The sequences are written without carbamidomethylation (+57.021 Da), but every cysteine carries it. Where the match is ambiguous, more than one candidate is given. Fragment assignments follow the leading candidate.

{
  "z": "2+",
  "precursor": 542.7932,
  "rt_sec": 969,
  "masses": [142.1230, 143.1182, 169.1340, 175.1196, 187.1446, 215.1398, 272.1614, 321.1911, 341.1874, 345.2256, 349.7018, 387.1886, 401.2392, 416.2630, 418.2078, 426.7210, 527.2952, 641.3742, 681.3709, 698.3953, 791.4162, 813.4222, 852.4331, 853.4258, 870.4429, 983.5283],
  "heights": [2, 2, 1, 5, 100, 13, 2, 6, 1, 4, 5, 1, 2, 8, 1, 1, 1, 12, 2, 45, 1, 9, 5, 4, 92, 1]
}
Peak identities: {"175.1196": "y1", "345.2256": "y2", "416.2630": "y3", "641.3742": "y5", "321.1911": "y5++", "698.3953": "y6", "349.7018": "y6++", "813.4222": "y7", "870.4429": "y8", "983.5283": "y9", "215.1398": "b2", "272.1614": "b3", "387.1886": "b4", "527.2952": "y4-NH3", "681.3709": "y6-NH3", "341.1874": "y6-NH3++", "852.4331": "y8-H2O", "853.4258": "y8-NH3", "426.7210": "y8-H2O++", "187.1446": "a2", "143.1182": "Imm-K(ac)"}
Plausible peptides: {"TIGDGPQAK(+42.01)R": "firm"}
Molecular formula: C45H77N15O16 | Cleavages seen: 8 of 9 | Precursor neutral mass: 1083.572 Da | Residues the ladder does not order: P6-Q7

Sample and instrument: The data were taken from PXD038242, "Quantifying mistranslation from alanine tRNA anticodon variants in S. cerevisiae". The sample was taken from Saccharomyces cerevisiae. Bead-beating lysis, reduction/alkylation, LysC digestion (or Sulfo-NHS acetylation plus trypsin for Lys variants), C18 stage-tip desalting; C18 nanoLC 95-min gradient, Orbitrap Eclipse data-dependent HCD MS/MS. Sample conditions: material: cells; medium: medium lacking leucine and uracil. The enzyme used for digestion was trypsin. MS/MS on Orbitrap Eclipse, fragmentation by HCD.